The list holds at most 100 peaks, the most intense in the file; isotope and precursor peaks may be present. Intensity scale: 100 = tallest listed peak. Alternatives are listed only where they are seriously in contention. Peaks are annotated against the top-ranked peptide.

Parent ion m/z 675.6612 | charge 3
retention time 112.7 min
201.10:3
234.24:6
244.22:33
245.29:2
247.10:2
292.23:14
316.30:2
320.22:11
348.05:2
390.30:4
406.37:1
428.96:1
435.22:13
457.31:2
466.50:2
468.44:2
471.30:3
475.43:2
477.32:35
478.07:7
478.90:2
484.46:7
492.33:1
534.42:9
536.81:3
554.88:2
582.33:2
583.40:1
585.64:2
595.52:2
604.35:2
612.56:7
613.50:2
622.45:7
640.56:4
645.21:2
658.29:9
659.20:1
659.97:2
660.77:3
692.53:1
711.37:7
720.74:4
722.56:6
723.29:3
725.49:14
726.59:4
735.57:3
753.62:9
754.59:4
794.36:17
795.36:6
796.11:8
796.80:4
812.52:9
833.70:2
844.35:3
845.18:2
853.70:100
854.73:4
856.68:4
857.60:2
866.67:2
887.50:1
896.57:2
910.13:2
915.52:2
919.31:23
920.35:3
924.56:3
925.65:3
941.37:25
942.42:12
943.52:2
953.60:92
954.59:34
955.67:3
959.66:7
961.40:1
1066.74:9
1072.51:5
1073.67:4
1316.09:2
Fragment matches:
y2	234.24
a2	292.23
b2	320.22
b3	435.22
y8(2+)	477.32
y4	484.46
b8(2+)	536.81
b4	582.33
y5	612.56
y5 isotope	613.50
y11(2+)	658.29
b5	711.37
y12(2+)	722.56
y6	725.49
y6 isotope	726.59
b6-H2O	794.36
b6-H2O isotope	795.36
y13(2+)	796.11
b6	812.52
y14(2+)	853.70
y7	856.68
y7 isotope	857.60
b14(2+)	896.57
y15(2+)	919.31
b7-H2O	941.37
b7-H2O isotope	942.42
y8	953.60
y8 isotope	954.59
y9	1066.74
b8	1072.51
b8 isotope	1073.67
Candidate sequences:
#1 (+57.02)-MMDFETFLPMLQHISK (confidence 85%)
Calculated mass: 2023.9570 Da | Precursor mass error: +2.4 ppm | Bond coverage: 13 of 15 | Protein match: Myosin light chain 3 (Myl3, P09542) | Protein's organism: Mus musculus | Stretches of unproven order: H13-I14, S15-K16

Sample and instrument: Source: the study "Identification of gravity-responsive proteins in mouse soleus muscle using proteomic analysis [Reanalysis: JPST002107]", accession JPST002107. The sample comes from Mus musculus. Enzyme: trypsin. MS/MS on LTQ Orbitrap Elite, fragmentation by CID. MS2 resolution: low (0.5 m/z tolerance).